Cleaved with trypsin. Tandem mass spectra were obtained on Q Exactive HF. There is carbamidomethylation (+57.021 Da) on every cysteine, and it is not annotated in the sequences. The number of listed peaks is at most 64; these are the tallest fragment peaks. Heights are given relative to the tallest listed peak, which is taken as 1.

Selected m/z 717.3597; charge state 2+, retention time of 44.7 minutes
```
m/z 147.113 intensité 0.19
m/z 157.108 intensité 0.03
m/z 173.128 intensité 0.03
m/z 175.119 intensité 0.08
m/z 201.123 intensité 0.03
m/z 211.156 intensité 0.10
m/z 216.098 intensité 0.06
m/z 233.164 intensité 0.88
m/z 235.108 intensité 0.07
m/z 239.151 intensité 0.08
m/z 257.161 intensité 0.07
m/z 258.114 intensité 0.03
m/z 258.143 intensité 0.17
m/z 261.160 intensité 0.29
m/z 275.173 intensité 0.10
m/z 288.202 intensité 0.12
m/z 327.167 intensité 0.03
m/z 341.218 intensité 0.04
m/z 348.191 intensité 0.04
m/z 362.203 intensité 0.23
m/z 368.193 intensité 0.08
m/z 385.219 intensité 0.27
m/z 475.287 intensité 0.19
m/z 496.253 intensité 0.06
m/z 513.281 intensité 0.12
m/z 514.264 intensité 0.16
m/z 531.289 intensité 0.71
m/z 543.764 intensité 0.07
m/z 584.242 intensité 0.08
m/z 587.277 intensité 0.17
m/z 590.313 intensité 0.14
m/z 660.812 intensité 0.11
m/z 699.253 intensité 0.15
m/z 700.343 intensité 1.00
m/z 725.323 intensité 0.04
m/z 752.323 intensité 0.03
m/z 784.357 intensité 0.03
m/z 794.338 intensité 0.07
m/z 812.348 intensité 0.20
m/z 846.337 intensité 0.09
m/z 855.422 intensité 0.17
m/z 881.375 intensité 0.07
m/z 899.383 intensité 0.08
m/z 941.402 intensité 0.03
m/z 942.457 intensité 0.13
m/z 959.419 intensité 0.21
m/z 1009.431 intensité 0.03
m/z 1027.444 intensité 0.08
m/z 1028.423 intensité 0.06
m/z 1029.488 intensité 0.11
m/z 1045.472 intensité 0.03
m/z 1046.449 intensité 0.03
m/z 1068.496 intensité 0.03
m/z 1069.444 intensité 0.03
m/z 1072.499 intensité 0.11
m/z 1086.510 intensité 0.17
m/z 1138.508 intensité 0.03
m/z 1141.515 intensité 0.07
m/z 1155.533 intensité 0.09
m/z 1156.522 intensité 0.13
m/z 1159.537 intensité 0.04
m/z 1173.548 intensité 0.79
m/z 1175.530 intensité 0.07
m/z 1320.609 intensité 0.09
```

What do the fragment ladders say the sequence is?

Taking the precursor at m/z 717.3597 with its charge of 2+, we get a neutral mass of 1432.705 Da.

Start at 19.018 (water plus a proton) and follow the y series from the C-terminus:
y1 147.113: +128.095 = K
y2 275.173: +128.060 = Q
y3 362.203: +87.030 = S
y4 475.287: +113.084 = L/I
y5 590.313: +115.026 = D
y7 855.422: +265.109 = possibly H + Q
y8 942.457: +87.035 = S
y9 1029.488: +87.031 = S
y10 1086.510: +57.022 = G
y11 1173.548: +87.038 = S
y12 1320.609: +147.061 = F
Difference between MH+ and the last y ion: 113.10 = L/I

b series, N-terminal residue first, counted from a proton (1.007):
b2 261.160: +260.153 = possibly F + L/I
b3 348.191: +87.031 = S
b? 959.419: +611.228 = a stretch that the mass alone does not identify
b? 1072.499: +113.080 = L/I
b? 1159.537: +87.038 = S
Last b ion to MH+ minus water: 256.16 = possibly K + Q

That gives LFSGSS<gap 265.109>DLSQK; these steps do not settle the rest. Mass does not tell L from I, so L stands for either.

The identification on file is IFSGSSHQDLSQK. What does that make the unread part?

265.109 = HQ (calculated 265.117)
Total: 1432.695 Da calculated, 1432.705 Da from the precursor.

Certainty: high
Annotated peaks: 233.164 a2 | 1173.548 y11 | 261.160 b2 | 362.203 y3 | 959.419 b9 | 475.287 y4 | 147.113 y1 | 258.143 y2-17 | 587.277 y11^2 | 855.422 y7 | 1086.510 y10 | 590.313 y5 | 942.457 y8 | 1156.522 y11-17 | 660.812 y12^2 | 1029.488 y9 | 1072.499 b10 | 275.173 y2 | 1320.609 y12 | 1155.533 y11-18 | 257.161 y2-18 | 235.108 int(FS) | 1141.515 b11-18 | 543.764 y10^2 | 216.098 int(SQ) | 1159.537 b11 | 348.191 b3 | 201.123 int(LS) | 173.128 int(LS-28) | 941.402 b9-18 | 1068.496 y10-18